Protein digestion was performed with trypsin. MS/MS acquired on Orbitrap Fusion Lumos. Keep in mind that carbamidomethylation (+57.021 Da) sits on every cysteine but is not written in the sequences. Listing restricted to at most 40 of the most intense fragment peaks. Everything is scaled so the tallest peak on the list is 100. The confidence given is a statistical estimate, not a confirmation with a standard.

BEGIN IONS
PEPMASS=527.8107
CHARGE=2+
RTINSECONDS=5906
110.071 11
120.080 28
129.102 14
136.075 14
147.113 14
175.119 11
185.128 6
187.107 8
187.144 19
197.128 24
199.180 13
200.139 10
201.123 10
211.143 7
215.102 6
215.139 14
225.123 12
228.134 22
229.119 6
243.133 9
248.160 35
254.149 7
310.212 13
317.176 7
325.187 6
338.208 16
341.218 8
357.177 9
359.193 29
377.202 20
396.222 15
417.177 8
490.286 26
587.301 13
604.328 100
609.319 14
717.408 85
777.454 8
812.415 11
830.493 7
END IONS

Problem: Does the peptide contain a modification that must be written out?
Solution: Yes, record cyclisation to pyroglutamate on the N-terminus.

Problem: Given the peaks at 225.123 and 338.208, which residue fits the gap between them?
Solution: Measured gap 113.085 versus residue mass 113.084: a match to leucine or isoleucine (L/I).

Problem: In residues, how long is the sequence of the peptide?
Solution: Its length is 9 residues.

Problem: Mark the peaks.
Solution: y1+ +K (147.113) | y2+ +T (248.160) | y3+ +E (377.202) | y4+ +I (490.286) | y5+ +N (604.328) | y6+ +I (717.408) | y7+ +I (830.493) | b2+ +[-17.0265]-QL (225.123) | b3+ +I (338.208) | y1-H2O+ (129.102) | y3-H2O+ (359.193) | y5-NH3+ (587.301) | a2+ (197.128) | a3+ (310.212) | int(IN-CO) (200.139) | int(IE-CO) (215.139) | int(IN) (228.134) | int(IE) (243.133) | int(IIN) (341.218) | int(NIE) (357.177)

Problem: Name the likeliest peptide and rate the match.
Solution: [-17.0265]-QLIINIETK
Reliability: 0.99